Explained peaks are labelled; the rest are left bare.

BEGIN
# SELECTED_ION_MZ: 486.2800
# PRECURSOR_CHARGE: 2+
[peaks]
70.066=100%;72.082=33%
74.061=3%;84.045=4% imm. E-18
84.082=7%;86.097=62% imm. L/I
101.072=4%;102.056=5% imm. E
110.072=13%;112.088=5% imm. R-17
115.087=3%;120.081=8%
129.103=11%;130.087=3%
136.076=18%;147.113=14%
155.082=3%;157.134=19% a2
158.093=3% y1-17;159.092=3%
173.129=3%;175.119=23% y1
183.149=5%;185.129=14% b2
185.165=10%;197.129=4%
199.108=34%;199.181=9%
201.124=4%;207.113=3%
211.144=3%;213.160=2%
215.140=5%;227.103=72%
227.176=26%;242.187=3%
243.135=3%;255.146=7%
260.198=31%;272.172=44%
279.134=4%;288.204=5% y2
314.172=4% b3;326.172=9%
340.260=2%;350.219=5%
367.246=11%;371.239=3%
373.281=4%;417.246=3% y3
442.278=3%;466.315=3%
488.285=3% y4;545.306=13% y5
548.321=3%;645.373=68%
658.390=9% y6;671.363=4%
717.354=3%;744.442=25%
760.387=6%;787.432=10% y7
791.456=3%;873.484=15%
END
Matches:
* ALELGAELR (0.75)
* AIELGAEIR (0.25)
The I/L forms fit the peaks equally well.
Observed mass: 970.545 Da

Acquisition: Species of origin: Streptomyces rimosus subsp. rimosus. The sample: material: cells. Protein cleavage by trypsin. Acquisition was done on Q Exactive HF. Processing: isotope clusters collapsed and converted to charge 1; other peaks left as measured.